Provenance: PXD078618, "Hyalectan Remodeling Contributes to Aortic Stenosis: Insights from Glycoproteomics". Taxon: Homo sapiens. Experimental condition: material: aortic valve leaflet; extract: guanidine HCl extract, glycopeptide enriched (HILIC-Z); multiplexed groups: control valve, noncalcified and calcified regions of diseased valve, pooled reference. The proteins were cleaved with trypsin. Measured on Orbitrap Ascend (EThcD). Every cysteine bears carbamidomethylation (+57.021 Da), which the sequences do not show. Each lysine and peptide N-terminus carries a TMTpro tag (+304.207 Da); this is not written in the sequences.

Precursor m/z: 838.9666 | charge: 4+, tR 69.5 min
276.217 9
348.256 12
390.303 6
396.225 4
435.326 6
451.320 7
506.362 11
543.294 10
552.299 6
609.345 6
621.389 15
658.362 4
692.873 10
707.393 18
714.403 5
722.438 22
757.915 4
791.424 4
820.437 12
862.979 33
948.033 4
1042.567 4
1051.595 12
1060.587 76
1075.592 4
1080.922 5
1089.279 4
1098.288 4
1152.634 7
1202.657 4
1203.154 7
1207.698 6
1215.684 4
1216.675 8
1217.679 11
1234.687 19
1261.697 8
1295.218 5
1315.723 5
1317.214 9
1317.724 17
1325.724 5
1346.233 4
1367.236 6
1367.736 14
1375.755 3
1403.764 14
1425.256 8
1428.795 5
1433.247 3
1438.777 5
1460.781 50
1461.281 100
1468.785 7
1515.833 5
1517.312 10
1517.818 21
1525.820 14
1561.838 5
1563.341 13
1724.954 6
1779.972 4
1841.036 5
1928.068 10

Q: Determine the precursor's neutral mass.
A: 3351.837 Da = 4 × (m/z − 1.00728).

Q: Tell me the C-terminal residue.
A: Lysine, K.

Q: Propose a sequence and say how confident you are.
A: IADTNITSIPQGLPPSLTELHLDGNK [0.90]

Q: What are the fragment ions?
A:
y1: 451.320
y13: 1724.954
y13²⁺: 862.979
y15²⁺: 948.033
y17²⁺: 1060.587
y17³⁺: 707.393
z10²⁺: 714.403
z11²⁺: 757.915
z19²⁺: 1152.634
z20²⁺: 1203.154
z23²⁺: 1367.236
b12: 1515.833
c1: 435.326
c2: 506.362
c3: 621.389
c4: 722.438
y20-NH3²⁺: 1202.657
y22-H2O²⁺: 1315.723
z10+H: 1428.795
b9-H2O: 1215.684
b9-NH3: 1216.675
a1: 390.303
int(IPQG): 396.225
b9-NH3 isotope: 1217.679
z23²⁺ isotope: 1367.736